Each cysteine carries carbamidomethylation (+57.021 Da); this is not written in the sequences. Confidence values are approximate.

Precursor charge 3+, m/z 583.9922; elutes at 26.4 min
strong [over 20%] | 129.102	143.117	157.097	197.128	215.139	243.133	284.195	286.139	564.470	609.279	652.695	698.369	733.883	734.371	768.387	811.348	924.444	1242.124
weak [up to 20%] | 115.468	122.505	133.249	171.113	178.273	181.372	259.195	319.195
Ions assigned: 129.102 y1-H2O+, 143.117 a2+, 171.113 b2+, 284.195 b3+, 319.195 y3+, 698.369 y15++, 733.883 y16++
Candidates:
1) GIIAASAGNHAQGVALTAK	0.60
2) anything else	0.40

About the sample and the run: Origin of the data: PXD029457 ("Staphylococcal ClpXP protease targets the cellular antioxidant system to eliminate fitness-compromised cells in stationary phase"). Organism of origin: Staphylococcus aureus. The enzyme used for digestion was trypsin. The experiment used Orbitrap Fusion Lumos as its mass spectrometer.